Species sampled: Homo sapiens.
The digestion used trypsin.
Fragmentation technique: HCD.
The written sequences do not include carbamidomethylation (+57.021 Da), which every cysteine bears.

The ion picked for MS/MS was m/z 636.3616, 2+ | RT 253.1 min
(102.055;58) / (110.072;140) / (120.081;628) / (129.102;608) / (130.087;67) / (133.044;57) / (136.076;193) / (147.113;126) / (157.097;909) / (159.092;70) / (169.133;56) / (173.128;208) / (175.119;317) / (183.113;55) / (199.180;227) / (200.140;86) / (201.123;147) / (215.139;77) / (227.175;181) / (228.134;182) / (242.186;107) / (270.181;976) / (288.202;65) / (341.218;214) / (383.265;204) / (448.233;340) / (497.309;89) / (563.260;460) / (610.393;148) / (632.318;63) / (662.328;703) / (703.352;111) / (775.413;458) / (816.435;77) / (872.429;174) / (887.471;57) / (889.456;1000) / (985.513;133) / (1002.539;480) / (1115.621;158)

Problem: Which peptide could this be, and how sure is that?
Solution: [Carbamyl]-LLLNLVDCIR
Estimated confidence: near certain, 99%
Not ruled out: nothing close

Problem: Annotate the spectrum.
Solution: 129.102 a1, 133.044 imm(C(cam)), 157.097 b1, 175.119 y1, 199.180 LL-CO internal, 200.140 LN-CO internal, 227.175 LL internal, 228.134 LN internal, 242.186 a2, 270.181 b2, 288.202 y2, 341.218 LLN internal, 383.265 b3, 448.233 y3, 497.309 b4, 563.260 y4, 610.393 b5, 662.328 y5, 775.413 y6, 872.429 y7-NH3, 889.456 y7, 985.513 y8-NH3, 1002.539 y8, 1115.621 y9

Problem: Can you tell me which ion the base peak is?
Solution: m/z: 889.456 | Ion: y7 | Description: the last 7 residues (NLVDCIR), charge 1+

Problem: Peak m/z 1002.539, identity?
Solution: The identity of the m/z 1002.539 peak is y8: the last 8 residues (LNLVDCIR), charge 1+.

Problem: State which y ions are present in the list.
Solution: y1, y2, y3, y4, y5, y6, y7, y8 and y9.

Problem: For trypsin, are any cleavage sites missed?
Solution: No missed sites.